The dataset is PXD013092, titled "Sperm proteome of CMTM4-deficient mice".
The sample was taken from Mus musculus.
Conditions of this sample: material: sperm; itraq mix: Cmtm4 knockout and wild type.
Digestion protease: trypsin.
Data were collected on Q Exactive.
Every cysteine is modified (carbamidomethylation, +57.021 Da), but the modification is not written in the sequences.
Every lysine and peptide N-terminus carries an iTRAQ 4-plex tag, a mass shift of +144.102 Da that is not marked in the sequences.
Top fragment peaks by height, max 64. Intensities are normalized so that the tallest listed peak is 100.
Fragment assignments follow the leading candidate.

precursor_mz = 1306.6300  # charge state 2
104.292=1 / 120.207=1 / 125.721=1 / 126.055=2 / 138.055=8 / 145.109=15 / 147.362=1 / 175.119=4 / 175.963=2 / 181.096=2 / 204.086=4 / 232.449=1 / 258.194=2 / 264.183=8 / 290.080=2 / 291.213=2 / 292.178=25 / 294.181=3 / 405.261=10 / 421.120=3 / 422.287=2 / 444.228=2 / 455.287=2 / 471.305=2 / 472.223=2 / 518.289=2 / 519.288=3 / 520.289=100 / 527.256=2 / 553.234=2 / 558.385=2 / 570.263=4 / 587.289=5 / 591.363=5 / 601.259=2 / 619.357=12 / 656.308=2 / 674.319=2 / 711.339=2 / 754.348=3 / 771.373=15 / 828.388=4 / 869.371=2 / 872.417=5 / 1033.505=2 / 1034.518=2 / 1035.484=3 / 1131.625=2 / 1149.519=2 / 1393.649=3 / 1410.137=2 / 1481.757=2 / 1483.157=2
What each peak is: y1 +R 175.119, y5 587.289, y6 +S 674.319, y7 +P 771.373, y8 +T 872.417, y9 +Y 1035.484, y10 +N 1149.519, y12 +ML 1393.649, b1 +F 292.178, b2 +I 405.261, b3 +D 520.289, b4 +V 619.357, y4-H2O 472.223, y5-NH3 570.263, y6-H2O 656.308, y7-NH3 754.348, a1 264.183, a4 591.363, internal CE 290.080, internal CEM 421.120, whole tag 145.109
Top candidate: FIDVPTLCEMLNYTPSPSNNR - 0.99
Modified residues: only the fixed ones
Precursor mass error: -3.0 ppm
Backbone bonds with an ion: 12 of 20
Protein match: Mannose-6-phosphate isomerase (Mpi, Q924M7)
Protein's organism: Mus musculus
Measured neutral mass: 2611.245 Da
Stretches of unproven order: P5-E9, M10-L11, P17-N20